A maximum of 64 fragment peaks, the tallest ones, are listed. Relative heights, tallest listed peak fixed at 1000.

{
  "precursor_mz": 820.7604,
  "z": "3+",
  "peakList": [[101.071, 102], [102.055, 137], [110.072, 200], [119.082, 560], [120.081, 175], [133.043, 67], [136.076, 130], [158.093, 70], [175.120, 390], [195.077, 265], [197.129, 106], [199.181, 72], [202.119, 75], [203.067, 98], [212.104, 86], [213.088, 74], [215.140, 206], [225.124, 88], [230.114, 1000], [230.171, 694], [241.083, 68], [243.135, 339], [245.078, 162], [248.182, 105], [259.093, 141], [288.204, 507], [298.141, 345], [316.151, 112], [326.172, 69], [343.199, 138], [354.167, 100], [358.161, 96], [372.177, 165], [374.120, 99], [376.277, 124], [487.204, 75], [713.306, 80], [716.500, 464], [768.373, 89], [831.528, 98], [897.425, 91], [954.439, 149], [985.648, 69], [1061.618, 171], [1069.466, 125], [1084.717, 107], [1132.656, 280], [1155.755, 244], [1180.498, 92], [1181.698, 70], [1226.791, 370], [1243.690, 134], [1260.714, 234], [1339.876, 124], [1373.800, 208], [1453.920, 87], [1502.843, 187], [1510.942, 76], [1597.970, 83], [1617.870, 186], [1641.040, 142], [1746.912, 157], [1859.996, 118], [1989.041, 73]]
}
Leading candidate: TQLEELEDELQATEDAK(+229.16)LR - very strong
Mods: a TMT 6/10/11-plex tag on K17
Elemental formula: C101[13C]4H175N26[15N]O40
Calculated mass: 2459.2594 Da
Error: -0.0 ppm
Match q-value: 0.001
Order not fixed by the main ion series: T1-Q2, T13-E14, A16-K17
Ions assigned: 101.07 (imm. Q); 102.06 (imm. E); 158.09 (y1-NH3); 175.12 (y1); 202.12 (a2); 212.10 (b2-H2O); 213.09 (b2-NH3); 215.14 (int(LE-CO)); 225.12 (int(LE-H2O)); 230.11 (b2); 230.17 (cleaved tag); 241.08 (int(EE-H2O)); 243.14 (int(LE)); 245.08 (int(ED)); 259.09 (int(EE)); 288.20 (y2); 326.17 (b3-NH3); 343.20 (b3); 354.17 (int(LEE-H2O)); 358.16 (int(LED)); 372.18 (int(LEE)); 374.12 (int(EDE)); 487.20 (int(ELED)); 716.50 (y4); 831.53 (y5); 1061.62 (y7); 1069.47 (b9-H2O); 1132.66 (y8); 1243.69 (y9-NH3); 1260.71 (y9); 1373.80 (y10); 1502.84 (y11); 1617.87 (y12); 1746.91 (y13); 1860.00 (y14); 1989.04 (y15)

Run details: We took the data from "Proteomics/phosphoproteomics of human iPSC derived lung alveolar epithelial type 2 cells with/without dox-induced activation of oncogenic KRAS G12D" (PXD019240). Organism(s): Homo sapiens. The sample: strain: iPSC line with NKX2-1 GFP and SFTPC tdTomato reporters; material: iPSC-derived alveolar epithelial type 2 cells; genotype: doxycycline-inducible KRAS G12D in AAVS1; extract: whole proteome; tmt mix: doxycycline vs vehicle. The sample was digested using trypsin. The instrument in this experiment was Q Exactive HF-X. Charge deconvolution was applied to those fragments whose charge was readable.